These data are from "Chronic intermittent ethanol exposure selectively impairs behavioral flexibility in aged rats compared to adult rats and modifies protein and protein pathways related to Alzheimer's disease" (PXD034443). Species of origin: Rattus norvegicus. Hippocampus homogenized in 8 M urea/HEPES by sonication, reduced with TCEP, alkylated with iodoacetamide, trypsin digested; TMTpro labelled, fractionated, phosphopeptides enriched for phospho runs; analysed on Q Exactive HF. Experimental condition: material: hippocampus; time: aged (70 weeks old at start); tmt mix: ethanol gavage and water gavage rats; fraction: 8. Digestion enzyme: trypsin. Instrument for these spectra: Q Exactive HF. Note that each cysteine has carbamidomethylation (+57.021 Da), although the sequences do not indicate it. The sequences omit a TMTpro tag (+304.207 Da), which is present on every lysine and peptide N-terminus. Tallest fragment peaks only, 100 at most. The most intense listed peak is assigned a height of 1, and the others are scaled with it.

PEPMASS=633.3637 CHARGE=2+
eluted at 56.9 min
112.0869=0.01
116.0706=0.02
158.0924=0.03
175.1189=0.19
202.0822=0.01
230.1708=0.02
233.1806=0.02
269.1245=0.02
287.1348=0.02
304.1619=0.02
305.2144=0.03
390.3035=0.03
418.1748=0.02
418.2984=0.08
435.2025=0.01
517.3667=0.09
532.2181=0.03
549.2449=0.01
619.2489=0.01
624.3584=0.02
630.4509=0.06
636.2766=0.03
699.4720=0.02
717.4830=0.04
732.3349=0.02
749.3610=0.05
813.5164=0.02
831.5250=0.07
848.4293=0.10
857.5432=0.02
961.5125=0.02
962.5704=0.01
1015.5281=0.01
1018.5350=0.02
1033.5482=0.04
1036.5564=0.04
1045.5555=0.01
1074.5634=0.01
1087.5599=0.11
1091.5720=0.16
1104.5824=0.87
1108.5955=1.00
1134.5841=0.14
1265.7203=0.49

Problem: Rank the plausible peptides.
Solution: IVLSNMER 99%

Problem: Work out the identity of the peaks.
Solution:
112.0869 → R-NH3 immonium
158.0924 → y1-NH3+
175.1189 → y1+
287.1348 → y2-NH3+
304.1619 → y2+
305.2144 → cleaved tag
390.3035 → a1+
418.1748 → y3-NH3+
418.2984 → b1+
435.2025 → y3+
517.3667 → b2+
532.2181 → y4-NH3+
549.2449 → y4+
619.2489 → y5-NH3+
624.3584 → p-H2O++
630.4509 → b3+
636.2766 → y5+
699.4720 → b4-H2O+
717.4830 → b4+
732.3349 → y6-NH3+
749.3610 → y6+
813.5164 → b5-H2O+
831.5250 → b5+
848.4293 → y7+
962.5704 → b6+
1265.7203 → p+

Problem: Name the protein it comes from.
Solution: Inositol monophosphatase 1 (Impa1, P97697), residues 174 to 181.

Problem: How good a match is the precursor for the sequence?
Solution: m/z (calc) = 633.3640; error = -0.4 ppm.

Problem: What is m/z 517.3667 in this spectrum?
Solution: The annotation at m/z 517.3667 is b2+, which stands for the first 2 residues (IV), charge 1+.

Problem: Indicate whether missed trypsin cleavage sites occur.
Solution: No, none.